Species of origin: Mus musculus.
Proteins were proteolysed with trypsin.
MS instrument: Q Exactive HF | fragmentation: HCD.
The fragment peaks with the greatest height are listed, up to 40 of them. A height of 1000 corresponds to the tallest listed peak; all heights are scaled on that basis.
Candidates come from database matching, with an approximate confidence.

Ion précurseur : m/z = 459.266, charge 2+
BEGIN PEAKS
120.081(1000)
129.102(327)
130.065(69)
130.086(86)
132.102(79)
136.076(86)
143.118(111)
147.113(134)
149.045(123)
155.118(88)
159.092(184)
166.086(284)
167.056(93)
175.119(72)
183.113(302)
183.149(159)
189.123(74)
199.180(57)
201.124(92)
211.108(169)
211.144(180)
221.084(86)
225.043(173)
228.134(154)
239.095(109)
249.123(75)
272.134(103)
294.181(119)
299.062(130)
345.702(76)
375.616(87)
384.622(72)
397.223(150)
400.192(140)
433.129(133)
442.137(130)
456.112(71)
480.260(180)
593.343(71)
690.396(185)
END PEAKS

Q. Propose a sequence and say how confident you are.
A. LNPLWFK [0.98]

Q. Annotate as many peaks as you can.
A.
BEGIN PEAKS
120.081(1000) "Imm-F"
129.102(327) "y1-H2O"
130.065(69) "?"
130.086(86) "y1-NH3"
132.102(79) "?"
136.076(86) "?"
143.118(111) "?"
147.113(134) "y1"
149.045(123) "?"
155.118(88) "?"
159.092(184) "Imm-W"
166.086(284) "?"
167.056(93) "?"
175.119(72) "?"
183.113(302) "?"
183.149(159) "?"
189.123(74) "?"
199.180(57) "?"
201.124(92) "?"
211.108(169) "b2-NH3"
211.144(180) "?"
221.084(86) "?"
225.043(173) "?"
228.134(154) "b2"
239.095(109) "?"
249.123(75) "?"
272.134(103) "?"
294.181(119) "y2"
299.062(130) "?"
345.702(76) "y5^2+"
375.616(87) "?"
384.622(72) "?"
397.223(150) "int(PLW)"
400.192(140) "?"
433.129(133) "?"
442.137(130) "?"
456.112(71) "?"
480.260(180) "y3"
593.343(71) "y4"
690.396(185) "y5"
END PEAKS

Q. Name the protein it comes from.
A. Hydroxysteroid dehydrogenase-like protein 2 (Hsdl2, Q2TPA8), residues 157 to 163 (shared; other genes: 1).

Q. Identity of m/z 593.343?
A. m/z 593.343 is identified as y4, representing the last 4 residues (LWFK), charge 1+.